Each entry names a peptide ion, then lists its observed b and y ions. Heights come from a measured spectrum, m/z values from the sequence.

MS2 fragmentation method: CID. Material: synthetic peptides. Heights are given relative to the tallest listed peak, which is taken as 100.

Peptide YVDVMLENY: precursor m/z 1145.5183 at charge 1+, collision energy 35
m/z = 982.455 | y = 2 | ann = y8
m/z = 964.444 | y = 71 | ann = b8
m/z = 883.387 | y = 7 | ann = y7
m/z = 850.401 | y = 100 | ann = b7
m/z = 768.360 | y = 7 | ann = y6
m/z = 721.359 | y = 48 | ann = b6
m/z = 669.291 | y = 22 | ann = y5
m/z = 608.275 | y = 23 | ann = b5
m/z = 538.251 | y = 9 | ann = y4
m/z = 477.234 | y = 8 | ann = b4
m/z = 425.167 | y = 3 | ann = y3
m/z = 378.166 | y = 6 | ann = b3

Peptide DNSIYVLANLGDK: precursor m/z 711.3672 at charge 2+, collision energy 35
m/z = 1275.622 | y = 3 | ann = b12
m/z = 1192.657 | y = 7 | ann = y11
m/z = 1160.595 | y = 12 | ann = b11
m/z = 1105.625 | y = 8 | ann = y10
m/z = 1103.573 | y = 12 | ann = b10
m/z = 992.541 | y = 100 | ann = y9
m/z = 990.489 | y = 5 | ann = b9
m/z = 876.446 | y = 18 | ann = b8
m/z = 829.478 | y = 36 | ann = y8
m/z = 805.409 | y = 17 | ann = b7
m/z = 730.409 | y = 47 | ann = y7
m/z = 692.325 | y = 20 | ann = b6
m/z = 653.854 | y = 1 | ann = y12++
m/z = 617.325 | y = 56 | ann = y6
m/z = 596.832 | y = 2 | ann = y11++
m/z = 593.257 | y = 12 | ann = b5
m/z = 553.316 | y = 1 | ann = y10++
m/z = 546.288 | y = 39 | ann = y5
m/z = 496.774 | y = 1 | ann = y9++
m/z = 432.245 | y = 11 | ann = y4
m/z = 430.193 | y = 12 | ann = b4
m/z = 415.243 | y = 1 | ann = y8++
m/z = 319.161 | y = 11 | ann = y3
m/z = 317.109 | y = 5 | ann = b3
m/z = 262.140 | y = 8 | ann = y2
m/z = 230.077 | y = 5 | ann = b2

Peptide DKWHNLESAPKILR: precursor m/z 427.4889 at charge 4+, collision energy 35
m/z = 1178.559 | y = 1 | ann = b10
m/z = 1140.674 | y = 1 | ann = y10
m/z = 1081.506 | y = 2 | ann = b9
m/z = 1026.631 | y = 1 | ann = y9
m/z = 1010.469 | y = 1 | ann = b8
m/z = 923.437 | y = 1 | ann = b7
m/z = 913.547 | y = 2 | ann = y8
m/z = 796.457 | y = 1 | ann = y13++
m/z = 794.394 | y = 1 | ann = b6
m/z = 784.504 | y = 4 | ann = y7
m/z = 732.410 | y = 1 | ann = y12++
m/z = 710.373 | y = 1 | ann = b12++
m/z = 697.472 | y = 1 | ann = y6
m/z = 681.310 | y = 2 | ann = b5
m/z = 653.831 | y = 3 | ann = b11++
m/z = 639.370 | y = 6 | ann = y11++
m/z = 626.435 | y = 11 | ann = y5
m/z = 589.783 | y = 2 | ann = b10++
m/z = 570.840 | y = 25 | ann = y10++
m/z = 567.267 | y = 9 | ann = b4
m/z = 541.257 | y = 9 | ann = b9++
m/z = 531.307 | y = 6 | ann = y13+++
m/z = 529.382 | y = 11 | ann = y4
m/z = 513.819 | y = 40 | ann = y9++
m/z = 511.612 | y = 2 | ann = b13+++
m/z = 505.738 | y = 5 | ann = b8++
m/z = 488.609 | y = 100 | ann = y12+++
m/z = 473.917 | y = 2 | ann = b12+++
m/z = 462.222 | y = 7 | ann = b7++
m/z = 457.277 | y = 27 | ann = y8++
m/z = 436.223 | y = 2 | ann = b11+++
m/z = 430.208 | y = 1 | ann = b3
m/z = 426.582 | y = 1 | ann = y11+++
m/z = 401.287 | y = 34 | ann = y3
m/z = 397.701 | y = 10 | ann = b6++
m/z = 392.756 | y = 41 | ann = y7++
m/z = 380.896 | y = 3 | ann = y10+++
m/z = 361.174 | y = 1 | ann = b9+++
m/z = 349.240 | y = 3 | ann = y6++
m/z = 341.159 | y = 20 | ann = b5++
m/z = 337.495 | y = 1 | ann = b8+++
m/z = 313.721 | y = 21 | ann = y5++
m/z = 308.484 | y = 1 | ann = b7+++
m/z = 305.187 | y = 1 | ann = y8+++
m/z = 288.203 | y = 15 | ann = y2
m/z = 284.137 | y = 11 | ann = b4++
m/z = 265.470 | y = 1 | ann = b6+++
m/z = 265.195 | y = 1 | ann = y4++
m/z = 262.173 | y = 1 | ann = y7+++
m/z = 244.129 | y = 3 | ann = b2
m/z = 233.162 | y = 1 | ann = y6+++
m/z = 209.483 | y = 5 | ann = y5+++
m/z = 201.147 | y = 10 | ann = y3++
m/z = 177.132 | y = 1 | ann = y4+++
m/z = 175.119 | y = 4 | ann = y1
m/z = 144.605 | y = 1 | ann = y2++

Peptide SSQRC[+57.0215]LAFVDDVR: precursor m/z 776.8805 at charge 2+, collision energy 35
m/z = 1378.690 | y = 3 | ann = y11
m/z = 1378.642 | y = 3 | ann = b12
m/z = 1279.574 | y = 100 | ann = b11
m/z = 1250.631 | y = 1 | ann = y10
m/z = 1164.547 | y = 26 | ann = b10
m/z = 1094.530 | y = 4 | ann = y9
m/z = 1049.520 | y = 4 | ann = b9
m/z = 950.451 | y = 3 | ann = b8
m/z = 934.499 | y = 3 | ann = y8
m/z = 821.415 | y = 4 | ann = y7
m/z = 803.383 | y = 4 | ann = b7
m/z = 750.378 | y = 5 | ann = y6
m/z = 733.364 | y = 2 | ann = y12++
m/z = 732.346 | y = 3 | ann = b6
m/z = 689.848 | y = 1 | ann = y11++
m/z = 689.825 | y = 1 | ann = b12++
m/z = 640.290 | y = 1 | ann = b11++
m/z = 625.819 | y = 1 | ann = y10++
m/z = 619.262 | y = 1 | ann = b5
m/z = 603.310 | y = 2 | ann = y5
m/z = 525.263 | y = 1 | ann = b9++
m/z = 504.241 | y = 2 | ann = y4
m/z = 475.729 | y = 1 | ann = b8++
m/z = 459.231 | y = 2 | ann = b4
m/z = 411.211 | y = 1 | ann = y7++
m/z = 402.195 | y = 1 | ann = b7++
m/z = 389.214 | y = 9 | ann = y3
m/z = 366.677 | y = 1 | ann = b6++
m/z = 303.130 | y = 1 | ann = b3
m/z = 274.187 | y = 45 | ann = y2